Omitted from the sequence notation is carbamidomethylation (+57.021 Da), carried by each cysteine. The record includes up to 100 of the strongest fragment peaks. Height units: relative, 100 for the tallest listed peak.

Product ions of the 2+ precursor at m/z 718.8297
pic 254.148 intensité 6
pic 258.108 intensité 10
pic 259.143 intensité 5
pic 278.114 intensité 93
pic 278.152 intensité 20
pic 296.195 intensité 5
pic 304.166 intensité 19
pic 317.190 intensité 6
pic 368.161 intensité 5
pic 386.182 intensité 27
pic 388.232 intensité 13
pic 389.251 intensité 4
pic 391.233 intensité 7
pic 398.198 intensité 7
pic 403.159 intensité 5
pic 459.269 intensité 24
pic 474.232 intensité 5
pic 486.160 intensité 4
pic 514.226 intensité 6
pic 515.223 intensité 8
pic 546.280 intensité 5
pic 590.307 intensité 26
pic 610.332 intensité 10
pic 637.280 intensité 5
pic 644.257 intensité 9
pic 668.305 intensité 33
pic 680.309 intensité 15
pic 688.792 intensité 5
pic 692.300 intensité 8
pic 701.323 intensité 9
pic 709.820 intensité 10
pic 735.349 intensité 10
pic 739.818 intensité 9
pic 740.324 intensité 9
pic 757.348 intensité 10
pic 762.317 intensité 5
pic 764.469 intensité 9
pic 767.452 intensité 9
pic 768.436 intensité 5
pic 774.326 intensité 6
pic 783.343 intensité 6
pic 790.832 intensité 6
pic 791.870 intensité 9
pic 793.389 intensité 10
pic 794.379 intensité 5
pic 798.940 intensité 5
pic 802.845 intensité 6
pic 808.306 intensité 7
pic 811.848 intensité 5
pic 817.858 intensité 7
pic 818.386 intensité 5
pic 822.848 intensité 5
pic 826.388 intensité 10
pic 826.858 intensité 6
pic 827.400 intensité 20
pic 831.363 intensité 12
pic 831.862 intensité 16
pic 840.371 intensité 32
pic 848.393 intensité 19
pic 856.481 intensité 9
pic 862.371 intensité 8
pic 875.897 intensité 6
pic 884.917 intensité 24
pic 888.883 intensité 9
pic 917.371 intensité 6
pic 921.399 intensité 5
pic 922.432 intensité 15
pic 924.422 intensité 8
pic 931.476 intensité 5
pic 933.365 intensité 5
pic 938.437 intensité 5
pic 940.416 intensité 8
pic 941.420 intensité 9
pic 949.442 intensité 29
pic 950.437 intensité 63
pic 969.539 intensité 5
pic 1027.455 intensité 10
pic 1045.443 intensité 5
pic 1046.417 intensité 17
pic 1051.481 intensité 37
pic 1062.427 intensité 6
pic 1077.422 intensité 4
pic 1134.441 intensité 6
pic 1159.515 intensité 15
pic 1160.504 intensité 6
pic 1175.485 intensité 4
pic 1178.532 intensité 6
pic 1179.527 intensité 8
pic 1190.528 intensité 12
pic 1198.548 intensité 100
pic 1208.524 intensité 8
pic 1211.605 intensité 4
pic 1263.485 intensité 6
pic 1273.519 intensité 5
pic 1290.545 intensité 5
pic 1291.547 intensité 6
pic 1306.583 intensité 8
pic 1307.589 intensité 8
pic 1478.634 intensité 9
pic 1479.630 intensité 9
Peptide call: THFEEICEIMK, 99%
Modified residues: only the fixed ones
Formula: C62H97N15O20S2
Precursor mass error: -1.9 ppm
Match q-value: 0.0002
Protein's organism: Myxococcus xanthus
Neutral mass: 1435.645 Da
Specificity: one end was not made by the enzyme
Order taken from the database: none
Peak assignments: 278.152 (y2+) | 386.182 (b3+) | 391.233 (y3+) | 515.223 (b4+) | 644.257 (b5+) | 668.305 (y10++) | 680.309 (y5+) | 709.820 (p-H2O++) | 757.348 (b6+) | 793.389 (y6+) | 917.371 (b7+) | 922.432 (y7+) | 1046.417 (b8+) | 1051.481 (y8+) | 1159.515 (b9+) | 1198.548 (y9+) | 1290.545 (b10+) | 1291.547 (b10+ isotope)

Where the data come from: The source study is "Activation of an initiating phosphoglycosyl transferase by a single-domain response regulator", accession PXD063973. Source organism: Myxococcus xanthus DK 1622. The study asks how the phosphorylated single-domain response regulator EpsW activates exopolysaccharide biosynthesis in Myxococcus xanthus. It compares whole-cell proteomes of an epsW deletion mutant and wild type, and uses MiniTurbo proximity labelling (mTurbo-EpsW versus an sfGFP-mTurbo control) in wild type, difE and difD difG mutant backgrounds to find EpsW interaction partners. Sample conditions: strain: DK1622 background; material: cells. Protease: trypsin. Spectra from Orbitrap Exploris 480, fragmentation method HCD.